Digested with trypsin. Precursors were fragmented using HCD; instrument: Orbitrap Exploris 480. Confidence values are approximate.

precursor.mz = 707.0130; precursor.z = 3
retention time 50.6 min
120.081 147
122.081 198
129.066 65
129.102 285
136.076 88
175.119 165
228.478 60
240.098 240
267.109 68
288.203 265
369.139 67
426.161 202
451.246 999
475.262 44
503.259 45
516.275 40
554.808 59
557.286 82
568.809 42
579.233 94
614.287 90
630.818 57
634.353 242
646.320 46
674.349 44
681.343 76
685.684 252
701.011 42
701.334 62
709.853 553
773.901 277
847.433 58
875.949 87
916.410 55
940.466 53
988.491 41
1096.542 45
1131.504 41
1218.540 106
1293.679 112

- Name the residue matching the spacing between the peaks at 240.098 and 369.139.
  Subtraction gives 129.041, which matches the residue mass of glutamate (E) (129.043).

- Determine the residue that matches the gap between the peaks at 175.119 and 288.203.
  The difference is 113.084, which corresponds to leucine or isoleucine (L/I), residue mass 113.084.

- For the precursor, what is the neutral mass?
  2118.017 Da [(m/z − 1.00728) × 3].

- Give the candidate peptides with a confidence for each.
  (-17.03)-QQEGFKGTFPDAREQEIR
Confidence: near certain, 99%

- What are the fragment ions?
  451.25 = y7++; 709.85 = y12++; 773.90 = y13++; 288.20 = y2; 240.10 = b2; 426.16 = b4; 175.12 = y1; 120.08 = immonium F; 1218.54 = b11; 875.95 = y15++; 557.29 = y9++; 681.34 = y11++; 369.14 = b3; 847.43 = y14++; 630.82 = y10++; 916.41 = b16++; 940.47 = y16++; 1096.54 = y9-NH3; 674.35 = y5; 701.01 = parent-H2O+++

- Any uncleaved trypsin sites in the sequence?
  Count: 2. Location: after K6 and R13.

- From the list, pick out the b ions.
  b2, b3, b4, b11 and b16.